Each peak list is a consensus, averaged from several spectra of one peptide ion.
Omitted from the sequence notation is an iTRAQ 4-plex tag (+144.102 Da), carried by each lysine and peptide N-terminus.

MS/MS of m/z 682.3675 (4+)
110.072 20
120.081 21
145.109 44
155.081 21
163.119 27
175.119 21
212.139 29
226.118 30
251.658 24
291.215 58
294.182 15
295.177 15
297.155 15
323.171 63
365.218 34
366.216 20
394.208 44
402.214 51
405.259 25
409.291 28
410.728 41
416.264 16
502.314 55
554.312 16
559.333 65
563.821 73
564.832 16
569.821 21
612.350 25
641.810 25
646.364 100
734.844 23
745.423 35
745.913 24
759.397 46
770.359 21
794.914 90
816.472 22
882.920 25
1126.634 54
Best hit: LSAVS[+79.9663]SRPTTPPVAPPQAVSGPNK, low, 40%; or LSAVSSRPTT[+79.9663]PPVAPPQAVSGPNK, very low, 25%; or LSAVSS[+79.9663]RPTTPPVAPPQAVSGPNK, very low, 20%; or LSAVSSRPT[+79.9663]TPPVAPPQAVSGPNK, very low, 5%
Protein: Transcription initiation factor TFIID subunit 9B (Taf9b, Q6NZA9) | Protein positions: 146-169 | Protein's organism: Mus musculus
Peak labels under the best match: 145.11 intact tag, 155.08 int GP, 226.12 int PQ, 251.66 y(3)(2+), 291.22 y(1), 294.18 int PPV, 297.16 int PQA, 323.17 int PPQ, 365.22 int PPVA, 394.21 int APPQ, 405.26 y(2), 416.26 b(3), 502.31 y(3), 559.33 y(4), 563.82 b(10)-H3PO4(2+), 569.82 y(10)(2+), 612.35 b(11)-H3PO4(2+), 646.36 y(5), 759.40 b(13)(2+), 794.91 b(14)(2+), 816.47 y(7), 1126.63 b(10)-H3PO4

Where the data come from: The sample was obtained from Mus musculus. Precursor fragmentation: HCD.